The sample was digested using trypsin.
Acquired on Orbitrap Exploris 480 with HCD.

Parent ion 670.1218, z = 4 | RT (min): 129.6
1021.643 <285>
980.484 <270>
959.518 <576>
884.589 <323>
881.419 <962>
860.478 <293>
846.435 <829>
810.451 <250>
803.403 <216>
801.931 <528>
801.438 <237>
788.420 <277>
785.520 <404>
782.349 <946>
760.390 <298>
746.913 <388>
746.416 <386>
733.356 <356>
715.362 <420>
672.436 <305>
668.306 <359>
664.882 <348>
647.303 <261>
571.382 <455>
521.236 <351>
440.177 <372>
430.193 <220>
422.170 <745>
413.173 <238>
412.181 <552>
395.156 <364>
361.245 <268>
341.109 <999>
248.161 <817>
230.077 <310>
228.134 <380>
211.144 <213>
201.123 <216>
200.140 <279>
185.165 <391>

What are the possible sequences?
AKPDGYTLLVQYSGYHVITPLLTK
Estimated probability: 99%
Competing matches: none close

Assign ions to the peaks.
{"y2": 248.161, "y3": 361.245, "y5": 571.382, "y6": 672.436, "y7": 785.520, "y8": 884.589, "y9": 1021.643, "y12++": 664.882, "y13++": 746.416, "y14++": 810.451, "b2": 200.140, "b7": 733.356, "b8": 846.435, "b9": 959.518, "y14-H2O++": 801.438, "y14-NH3++": 801.931, "int. PDGYTL": 647.303, "y13++ M+1": 746.913}